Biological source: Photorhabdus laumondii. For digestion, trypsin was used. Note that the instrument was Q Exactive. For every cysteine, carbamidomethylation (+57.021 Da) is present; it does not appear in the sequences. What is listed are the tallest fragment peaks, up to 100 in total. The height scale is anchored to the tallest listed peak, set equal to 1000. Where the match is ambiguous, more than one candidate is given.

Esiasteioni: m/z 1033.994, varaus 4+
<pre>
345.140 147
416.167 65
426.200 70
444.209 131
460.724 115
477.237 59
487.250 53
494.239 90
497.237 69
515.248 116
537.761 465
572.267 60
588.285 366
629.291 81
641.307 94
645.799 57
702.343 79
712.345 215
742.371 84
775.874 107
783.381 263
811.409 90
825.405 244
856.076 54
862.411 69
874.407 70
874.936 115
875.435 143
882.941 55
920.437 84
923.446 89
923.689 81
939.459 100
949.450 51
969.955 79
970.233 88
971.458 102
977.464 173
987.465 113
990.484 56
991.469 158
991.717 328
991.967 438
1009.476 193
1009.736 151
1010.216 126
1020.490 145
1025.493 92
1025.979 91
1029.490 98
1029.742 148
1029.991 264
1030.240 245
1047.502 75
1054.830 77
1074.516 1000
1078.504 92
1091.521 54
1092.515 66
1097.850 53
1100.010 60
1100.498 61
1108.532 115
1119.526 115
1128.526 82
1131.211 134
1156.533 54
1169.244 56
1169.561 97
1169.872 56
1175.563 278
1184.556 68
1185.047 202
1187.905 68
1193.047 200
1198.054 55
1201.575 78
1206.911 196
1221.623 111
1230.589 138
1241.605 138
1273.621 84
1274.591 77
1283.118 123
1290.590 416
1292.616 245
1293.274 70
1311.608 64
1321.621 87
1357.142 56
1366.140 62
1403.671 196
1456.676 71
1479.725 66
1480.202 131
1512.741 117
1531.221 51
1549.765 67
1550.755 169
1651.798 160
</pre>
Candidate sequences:
1) VASGEAGGITQHIGAYHVETDSGMITFLDTPGHAAFTSMR (firm)
Molecular formula: C179H274N50O59S2
Calculated mass: 4131.9419 Da
Backbone bonds with an ion: 29 of 39
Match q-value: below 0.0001
From protein: Translation initiation factor IF-2 (infB, Q7MYY7)
Position in protein: 435-474
Protein's organism: Photorhabdus laumondii
Measured neutral mass: 4131.947 Da
Interpreted peaks: [(345.140, "int. ASGE"), (426.200, "b5-H2O+"), (444.209, "b5+"), (460.724, "y8++"), (477.237, "int. TFLD"), (487.250, "a6+"), (494.239, "y4+"), (497.237, "b6-H2O+"), (515.248, "b6+"), (537.761, "y10++"), (572.267, "b7+"), (588.285, "y11++"), (629.291, "b8+"), (641.307, "y5+"), (645.799, "y12++"), (702.343, "y13++"), (712.345, "y6+"), (742.371, "b9+"), (775.874, "y14++"), (783.381, "y7+"), (825.405, "b17++"), (874.407, "y24+++"), (874.936, "b18++"), (875.435, "b18++ iso1"), (882.941, "y16++"), (920.437, "y8+"), (939.459, "b19++"), (977.464, "y9+"), (991.469, "y38++++"), (991.717, "y38++++ iso1"), (991.967, "y38++++ iso2"), (1020.490, "y19++"), (1029.490, "precursor-H2O++++"), (1029.742, "precursor-NH3++++"), (1029.991, "precursor-NH3++++ iso1"), (1030.240, "precursor-NH3++++ iso2"), (1047.502, "b21++"), (1054.830, "y29+++"), (1074.516, "y10+"), (1091.521, "b12-NH3+"), (1092.515, "b12-NH3+ iso1"), (1108.532, "b12+"), (1119.526, "b23++"), (1128.526, "y21++"), (1131.211, "y31+++"), (1175.563, "y11+"), (1185.047, "b24++"), (1187.905, "y33+++"), (1193.047, "y22++"), (1206.911, "y34+++"), (1221.623, "b13+"), (1230.589, "y35+++"), (1283.118, "b26-H2O++"), (1290.590, "y12+"), (1292.616, "y37+++"), (1321.621, "y38+++"), (1357.142, "b27-NH3++"), (1403.671, "y13+"), (1456.676, "y27++"), (1512.741, "b16+"), (1550.755, "y14+"), (1651.798, "y15+")]